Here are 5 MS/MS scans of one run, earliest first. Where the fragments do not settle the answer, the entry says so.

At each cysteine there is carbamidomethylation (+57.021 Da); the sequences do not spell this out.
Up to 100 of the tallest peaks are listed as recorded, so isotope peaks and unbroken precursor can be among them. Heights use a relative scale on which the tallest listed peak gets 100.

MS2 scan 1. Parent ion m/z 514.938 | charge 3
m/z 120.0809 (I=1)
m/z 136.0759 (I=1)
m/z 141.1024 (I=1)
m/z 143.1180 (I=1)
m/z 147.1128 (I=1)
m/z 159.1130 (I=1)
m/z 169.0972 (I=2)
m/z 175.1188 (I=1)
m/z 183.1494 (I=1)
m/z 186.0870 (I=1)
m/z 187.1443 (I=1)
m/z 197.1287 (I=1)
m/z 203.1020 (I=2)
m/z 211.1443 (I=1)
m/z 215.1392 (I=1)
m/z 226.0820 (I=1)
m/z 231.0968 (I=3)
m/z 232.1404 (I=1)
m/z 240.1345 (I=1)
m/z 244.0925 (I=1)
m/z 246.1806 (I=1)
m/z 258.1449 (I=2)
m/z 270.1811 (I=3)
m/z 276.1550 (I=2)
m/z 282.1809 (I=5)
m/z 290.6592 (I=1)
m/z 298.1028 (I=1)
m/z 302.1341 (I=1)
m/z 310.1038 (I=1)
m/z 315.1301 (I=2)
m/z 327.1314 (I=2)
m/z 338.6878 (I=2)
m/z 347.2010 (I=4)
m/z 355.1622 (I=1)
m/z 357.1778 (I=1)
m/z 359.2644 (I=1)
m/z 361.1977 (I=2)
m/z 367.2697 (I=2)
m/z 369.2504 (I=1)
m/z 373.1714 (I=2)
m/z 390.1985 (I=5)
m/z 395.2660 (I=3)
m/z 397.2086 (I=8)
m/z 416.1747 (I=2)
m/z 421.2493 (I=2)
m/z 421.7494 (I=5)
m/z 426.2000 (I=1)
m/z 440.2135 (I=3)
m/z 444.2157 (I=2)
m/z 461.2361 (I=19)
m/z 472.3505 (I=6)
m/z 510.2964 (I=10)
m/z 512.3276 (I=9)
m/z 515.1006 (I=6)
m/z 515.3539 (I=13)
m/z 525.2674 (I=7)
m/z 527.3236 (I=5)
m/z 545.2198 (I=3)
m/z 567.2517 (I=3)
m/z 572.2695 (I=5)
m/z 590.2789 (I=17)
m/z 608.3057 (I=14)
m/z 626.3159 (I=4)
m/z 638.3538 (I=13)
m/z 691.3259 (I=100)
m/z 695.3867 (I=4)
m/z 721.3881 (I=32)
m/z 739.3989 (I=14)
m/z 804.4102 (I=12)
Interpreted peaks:
* 147.1128 = y1 +K
* 276.1550 = y2 +E
* 390.1985 = y3 +N
* 461.2361 = y4 +A
* 590.2789 = y5 +E
* 691.3259 = y6 +T
* 804.4102 = y7 +I
* 211.1443 = b2 +IP
* 282.1809 = b3 +A
* 395.2660 = b4 +I
* 510.2964 = b5 +N[Deamidated]
* 638.3538 = b6 +Q
* 739.3989 = b7 +T
* 258.1449 = y2-H2O
* 373.1714 = y3-NH3
* 572.2695 = y5-H2O
* 721.3881 = b7-H2O
* 183.1494 = a2
* 367.2697 = a4
* 141.1024 = int(PA-CO)
* 169.0972 = int(PA)
* 186.0870 = int(AN)
* 187.1443 = int(TI-CO)
* 197.1287 = int(TI-H2O)
* 203.1020 = int(TE-CO)
* 215.1392 = int(TI)
* 231.0968 = int(TE)
* 244.0925 = int(N[Deamidated]Q)
* 302.1341 = int(TEA)
* 315.1301 = int(EAN)
* 357.1778 = int(IN[Deamidated]Q)
* 397.2086 = int(PAIN[Deamidated])
* 416.1747 = int(TEAN)
* 525.2674 = int(PAIN[Deamidated]Q)
* 626.3159 = int(PAIN[Deamidated]QT)
Best candidate: IPAIN[Deamidated]QTITEANEK
Estimated probability: 90%
Close rivals: IPAINQ[Deamidated]TITEANEK (10%)
Bonds covered: 12 of 13 | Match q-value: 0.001 | Observed mass: 1541.792 Da | Order not fixed by the main ion series: I1-P2

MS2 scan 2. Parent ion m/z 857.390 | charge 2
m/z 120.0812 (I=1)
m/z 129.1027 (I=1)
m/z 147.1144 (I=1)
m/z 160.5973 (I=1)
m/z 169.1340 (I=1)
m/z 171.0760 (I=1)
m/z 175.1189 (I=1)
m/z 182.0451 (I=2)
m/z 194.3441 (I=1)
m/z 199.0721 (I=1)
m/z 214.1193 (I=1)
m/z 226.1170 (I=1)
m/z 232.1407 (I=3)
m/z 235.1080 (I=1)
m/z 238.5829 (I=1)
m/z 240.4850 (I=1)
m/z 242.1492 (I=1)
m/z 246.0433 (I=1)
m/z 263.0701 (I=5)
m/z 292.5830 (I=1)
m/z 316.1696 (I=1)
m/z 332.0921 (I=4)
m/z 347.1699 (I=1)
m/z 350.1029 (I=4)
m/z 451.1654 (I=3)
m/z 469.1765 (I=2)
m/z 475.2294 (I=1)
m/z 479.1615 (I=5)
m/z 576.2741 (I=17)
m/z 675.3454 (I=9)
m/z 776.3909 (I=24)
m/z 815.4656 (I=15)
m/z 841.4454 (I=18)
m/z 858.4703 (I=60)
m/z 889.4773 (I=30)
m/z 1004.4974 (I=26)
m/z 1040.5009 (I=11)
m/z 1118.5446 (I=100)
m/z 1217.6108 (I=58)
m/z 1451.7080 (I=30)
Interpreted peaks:
* 175.1189 = y1 +R
* 232.1407 = y2 +G
* 347.1699 = y3 +D
* 475.2294 = y4 +Q
* 576.2741 = y5 +T
* 675.3454 = y6 +V
* 776.3909 = y7 +T
* 889.4773 = y8 +L
* 1004.4974 = y9 +D
* 1118.5446 = y10 +N
* 1217.6108 = y11 +V
* 1451.7080 = y13 +SF
* 263.0701 = b2 +N[Deamidated]M[Oxidation]
* 350.1029 = b3 +S
* 199.0721 = b2-CH4SO
* 246.0433 = b2-NH3
* 332.0921 = b3-H2O
* 479.1615 = b4-H2O
* 214.1193 = int(VN)
* 235.1080 = int(SF)
* 120.0812 = immonium F
Best candidate: N[Deamidated]M[Oxidation]SFVNDLTVTQDGR
Estimated probability: 90%
Bonds covered: 13 of 14 | Observed mass: 1712.765 Da | Order not fixed by the main ion series: N1-M2

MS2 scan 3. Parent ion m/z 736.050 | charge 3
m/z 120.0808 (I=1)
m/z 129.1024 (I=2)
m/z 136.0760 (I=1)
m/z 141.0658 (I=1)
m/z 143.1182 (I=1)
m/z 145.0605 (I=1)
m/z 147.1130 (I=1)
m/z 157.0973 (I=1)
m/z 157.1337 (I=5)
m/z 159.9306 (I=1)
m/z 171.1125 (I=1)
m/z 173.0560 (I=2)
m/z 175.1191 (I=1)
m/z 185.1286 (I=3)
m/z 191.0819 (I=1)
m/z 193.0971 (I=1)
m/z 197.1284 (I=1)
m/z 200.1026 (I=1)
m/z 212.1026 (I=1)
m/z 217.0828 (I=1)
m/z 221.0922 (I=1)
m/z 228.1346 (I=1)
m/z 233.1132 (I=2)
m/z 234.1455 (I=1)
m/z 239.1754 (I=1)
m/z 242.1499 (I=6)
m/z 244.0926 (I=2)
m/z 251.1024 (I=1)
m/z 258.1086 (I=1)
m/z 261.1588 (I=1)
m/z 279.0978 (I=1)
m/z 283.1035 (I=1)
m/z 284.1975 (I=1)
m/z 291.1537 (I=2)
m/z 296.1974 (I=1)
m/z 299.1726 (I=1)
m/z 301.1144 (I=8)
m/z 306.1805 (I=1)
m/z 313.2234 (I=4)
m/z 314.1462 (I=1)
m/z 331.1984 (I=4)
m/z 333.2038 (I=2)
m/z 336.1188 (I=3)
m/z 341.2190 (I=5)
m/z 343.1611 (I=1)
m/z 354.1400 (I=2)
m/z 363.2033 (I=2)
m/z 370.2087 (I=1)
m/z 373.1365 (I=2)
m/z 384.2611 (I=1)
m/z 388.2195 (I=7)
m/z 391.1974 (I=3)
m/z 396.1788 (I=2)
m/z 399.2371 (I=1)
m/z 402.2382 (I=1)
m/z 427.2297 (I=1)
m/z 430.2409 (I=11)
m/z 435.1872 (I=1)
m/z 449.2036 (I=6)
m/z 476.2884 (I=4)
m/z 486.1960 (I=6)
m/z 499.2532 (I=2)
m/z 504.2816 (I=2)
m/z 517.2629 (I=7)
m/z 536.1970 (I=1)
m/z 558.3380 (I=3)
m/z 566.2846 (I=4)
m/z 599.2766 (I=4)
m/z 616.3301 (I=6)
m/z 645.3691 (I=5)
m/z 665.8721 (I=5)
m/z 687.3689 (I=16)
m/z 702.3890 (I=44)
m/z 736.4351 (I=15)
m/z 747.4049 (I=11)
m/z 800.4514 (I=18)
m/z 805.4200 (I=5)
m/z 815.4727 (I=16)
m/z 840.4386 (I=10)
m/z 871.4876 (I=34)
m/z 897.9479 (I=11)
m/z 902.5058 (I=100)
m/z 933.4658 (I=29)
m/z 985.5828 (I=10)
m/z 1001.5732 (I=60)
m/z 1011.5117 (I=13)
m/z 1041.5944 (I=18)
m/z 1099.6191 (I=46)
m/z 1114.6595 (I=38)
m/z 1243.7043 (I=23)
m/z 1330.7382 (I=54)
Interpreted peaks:
* 175.1191 = y1 +R
* 430.2409 = y4 +PSA
* 558.3380 = y5 +K
* 645.3691 = y6 +S
* 702.3890 = y7 +G
* 815.4727 = y8 +I
* 902.5058 = y9 +S
* 1001.5732 = y10 +V
* 1114.6595 = y11 +L
* 1243.7043 = y12 +E
* 1330.7382 = y13 +S
* 665.8721 = y13 2+
* 747.4049 = y14 2+ +Y
* 840.4386 = y16 2+ +AD
* 897.9479 = y17 2+ +D
* 933.4658 = y18 2+ +A
* 1011.5117 = y20 2+ +GV
* 185.1286 = b2 +AI
* 242.1499 = b3 +G
* 341.2190 = b4 +V
* 399.2371 = y8-H2O 2+
* 157.1337 = a2
* 313.2234 = a4
* 129.1024 = int(GV-CO)
* 143.1182 = int(IG-CO)
* 145.0605 = int(GS)
* 157.0973 = int(GV)
* 171.1125 = int(IG)
* 217.0828 = int(SE)
* 228.1346 = int(GVA)
* 251.1024 = int(YS)
* 258.1086 = int(ADA)
* 279.0978 = int(DY)
* 343.1611 = int(GVAD)
* 370.2087 = int(GSKP)
* 373.1365 = int(ADAD)
* 136.0760 = immonium Y
Best candidate: AIGVADADYSELVSIGSKPSAR
Estimated probability: 99%
Bonds covered: 17 of 21 | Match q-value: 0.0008 | Observed mass: 2205.128 Da | Order not fixed by the main ion series: A1-I2, A7-D8, P19-A21

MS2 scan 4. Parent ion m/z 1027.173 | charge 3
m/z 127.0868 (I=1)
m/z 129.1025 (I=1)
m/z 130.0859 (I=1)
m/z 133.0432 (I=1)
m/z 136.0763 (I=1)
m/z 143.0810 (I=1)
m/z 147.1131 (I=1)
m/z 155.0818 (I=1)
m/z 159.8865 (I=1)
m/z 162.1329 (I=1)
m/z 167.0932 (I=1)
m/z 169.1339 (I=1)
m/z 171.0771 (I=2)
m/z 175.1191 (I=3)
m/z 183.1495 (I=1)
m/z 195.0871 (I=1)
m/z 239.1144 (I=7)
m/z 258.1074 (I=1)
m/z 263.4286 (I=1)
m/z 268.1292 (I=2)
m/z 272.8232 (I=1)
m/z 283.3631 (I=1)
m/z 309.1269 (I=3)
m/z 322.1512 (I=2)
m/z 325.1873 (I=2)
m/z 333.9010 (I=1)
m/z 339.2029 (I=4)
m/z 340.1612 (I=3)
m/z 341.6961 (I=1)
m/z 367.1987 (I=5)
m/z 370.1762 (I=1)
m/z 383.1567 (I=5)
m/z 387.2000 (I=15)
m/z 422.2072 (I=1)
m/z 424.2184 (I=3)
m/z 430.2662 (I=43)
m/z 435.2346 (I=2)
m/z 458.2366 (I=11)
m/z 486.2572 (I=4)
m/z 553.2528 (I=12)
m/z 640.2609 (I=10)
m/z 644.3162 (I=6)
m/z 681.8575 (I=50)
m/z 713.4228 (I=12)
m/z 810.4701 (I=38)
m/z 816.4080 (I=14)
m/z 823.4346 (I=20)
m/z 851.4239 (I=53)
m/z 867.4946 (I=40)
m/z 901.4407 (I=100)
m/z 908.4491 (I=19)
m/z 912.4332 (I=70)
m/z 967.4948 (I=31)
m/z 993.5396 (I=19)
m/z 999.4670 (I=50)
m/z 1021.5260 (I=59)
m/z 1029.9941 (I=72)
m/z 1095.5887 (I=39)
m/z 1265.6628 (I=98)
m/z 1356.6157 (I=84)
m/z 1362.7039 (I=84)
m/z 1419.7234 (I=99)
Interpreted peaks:
* 147.1131 = y1 +K
* 430.2662 = y4 +P[Oxidation]GL
* 713.4228 = y7 +P[Oxidation]GL
* 810.4701 = y8 +P
* 867.4946 = y9 +G
* 1095.5887 = y11 +PM
* 1265.6628 = y13 +P[Oxidation]G
* 1362.7039 = y14 +P
* 681.8575 = y14 2+
* 1419.7234 = y15 +G
* 816.4080 = y17 2+ +PD
* 901.4407 = y19 2+ +P[Oxidation]G
* 1029.9941 = y22 2+ +P[Oxidation]GS
* 851.4239 = b9
* 908.4491 = b10 +G
* 1021.5260 = b11 +L
* 129.1025 = y1-H2O
* 130.0859 = y1-NH3
* 823.4346 = a9
* 993.5396 = a11
* 127.0868 = int(GP-CO)
* 143.0810 = int(P[Oxidation]G-CO)
* 155.0818 = int(GP)
* 171.0771 = int(P[Oxidation]G)
* 258.1074 = int(EQ)
* 268.1292 = int(P[Oxidation]GP)
* 367.1987 = int(P[Oxidation]GPV)
* 383.1567 = int(P[Oxidation]GPD)
* 424.2184 = int(P[Oxidation]GPVG)
Best candidate: GIP[Oxidation]GPVGEQGLP[Oxidation]GSP[Oxidation]GPDGPP[Oxidation]GPMGPP[Oxidation]GLP[Oxidation]GLK
Estimated probability: 25%
Close rivals: GIPGP[Oxidation]VGEQGLP[Oxidation]GSP[Oxidation]GPDGPP[Oxidation]GPMGPP[Oxidation]GLP[Oxidation]GLK (10%)
Observed mass: 3078.497 Da

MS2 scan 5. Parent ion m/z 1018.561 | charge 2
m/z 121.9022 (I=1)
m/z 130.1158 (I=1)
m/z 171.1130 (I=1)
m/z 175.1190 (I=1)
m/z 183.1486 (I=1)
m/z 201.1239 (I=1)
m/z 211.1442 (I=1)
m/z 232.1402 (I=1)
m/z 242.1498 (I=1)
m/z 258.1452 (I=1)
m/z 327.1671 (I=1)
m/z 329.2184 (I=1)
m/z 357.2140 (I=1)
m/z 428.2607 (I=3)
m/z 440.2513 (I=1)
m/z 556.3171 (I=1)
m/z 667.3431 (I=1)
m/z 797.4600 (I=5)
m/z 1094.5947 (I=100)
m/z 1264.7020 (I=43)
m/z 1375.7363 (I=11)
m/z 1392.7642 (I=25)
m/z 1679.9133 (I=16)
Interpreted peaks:
* 175.1190 = y1 +R
* 232.1402 = y2 +G
* 428.2607 = y4 +PV
* 556.3171 = y5 +Q
* 797.4600 = y7 +LQ
* 1094.5947 = y10 +PAE
* 1264.7020 = y12 +GL
* 1392.7642 = y13 +Q
* 1679.9133 = y16 +SSL
* 258.1452 = b3 +SGL
* 357.2140 = b4 +V
* 667.3431 = y6-NH3
* 1375.7363 = y13-NH3
* 329.2184 = a4
* 171.1130 = int(GL)
* 183.1486 = int(LP-CO)
* 201.1239 = int(SL)
* 211.1442 = int(LP)
* 242.1498 = int(LQ)
Best candidate: SGLVSSLQGLPAELQQPVGR
Estimated probability: 90%
Bonds covered: 10 of 19 | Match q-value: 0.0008 | Observed mass: 2035.107 Da | Order not fixed by the main ion series: S1-L3, S5-L7, G9-L10, P11-E13, L14-Q15, P17-V18

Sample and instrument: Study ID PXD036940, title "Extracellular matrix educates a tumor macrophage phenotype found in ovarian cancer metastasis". The sample was sourced from Homo sapiens. Sample conditions: clinical group: ovarian cancer metastasis; extract: ECM enrichment, urea solubilization, trypsin digest. Proteolysis: trypsin. Recorded on Q Exactive.